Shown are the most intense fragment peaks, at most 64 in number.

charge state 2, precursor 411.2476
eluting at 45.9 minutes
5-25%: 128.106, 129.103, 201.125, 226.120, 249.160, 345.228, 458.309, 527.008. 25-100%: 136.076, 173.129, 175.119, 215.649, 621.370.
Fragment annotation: Y immonium 136.076; a2 173.129; y1 175.119; b2 201.125; y3 345.228; y4 458.309; y5 621.370
Leading candidate: TVYLGLR
Confidence: tentative, 60%
Other contenders: TVLYGIR [doubtful, 35%]
Neutral mass: 820.481 Da

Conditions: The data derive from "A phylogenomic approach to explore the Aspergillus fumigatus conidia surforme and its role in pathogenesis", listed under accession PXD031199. Experimental condition: material: conidial surface peptides (trypsin shaving); medium: potato dextrose agar. The peptides result from digestion with trypsin. Acquisition was done on Q Exactive HF.